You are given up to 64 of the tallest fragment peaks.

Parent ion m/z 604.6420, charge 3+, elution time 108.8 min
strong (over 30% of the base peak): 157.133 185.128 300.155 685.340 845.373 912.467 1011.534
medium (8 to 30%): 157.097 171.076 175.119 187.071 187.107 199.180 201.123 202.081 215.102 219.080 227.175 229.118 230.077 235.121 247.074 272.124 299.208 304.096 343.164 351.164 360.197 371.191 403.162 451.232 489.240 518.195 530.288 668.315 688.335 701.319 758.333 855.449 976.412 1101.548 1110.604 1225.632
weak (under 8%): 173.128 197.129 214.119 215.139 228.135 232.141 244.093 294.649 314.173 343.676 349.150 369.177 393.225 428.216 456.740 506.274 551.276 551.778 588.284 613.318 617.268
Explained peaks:
mz,ion
175.119,y(1) +R
451.232,y(3) +FE
588.284,y(4) +H
294.649,y(4)++
685.340,y(5) +P
855.449,y(7) +GI
912.467,y(8) +G
456.740,y(8)++
1011.534,y(9) +V
506.274,y(9)++
1110.604,y(10) +V
1225.632,y(11) +D
613.318,y(11)++
185.128,b(2) +AL
300.155,b(3) +D
668.315,y(5)-NH3
157.133,a(2)
157.097,internal-GV
187.107,internal-VD-CO
201.123,internal-LD-CO
214.119,internal-VGG
215.102,internal-VD
219.080,internal-DM-CO
228.135,internal-GGI
229.118,internal-LD
235.121,internal-PH
247.074,internal-DM
272.124,internal-GVD
304.096,internal-DMG
314.173,internal-VDV
371.191,internal-GVDV
403.162,internal-DMGV
Potential peptides: {"ALDMGVDVVGGIPHFER": "very strong"}
Modifications: none | Calculated mass: 1810.9036 Da | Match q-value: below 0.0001 | Protein match: Cytosine deaminase, putative (SPO2806, Q5LPP2) | Protein positions: 168-184 | Species: Ruegeria pomeroyi | Order not fixed by the main ion series: A1-L2, M4-V6, G11-I12, F15-E16

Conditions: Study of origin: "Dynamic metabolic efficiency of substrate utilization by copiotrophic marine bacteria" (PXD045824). Species listed for the study: Alteromonas macleodii and Ruegeria pomeroyi DSS-3. The sample: strain: DSS-3; material: cells; medium: acetate. The peptides come from proteins digested with trypsin. Mass spectrometer: Orbitrap Fusion.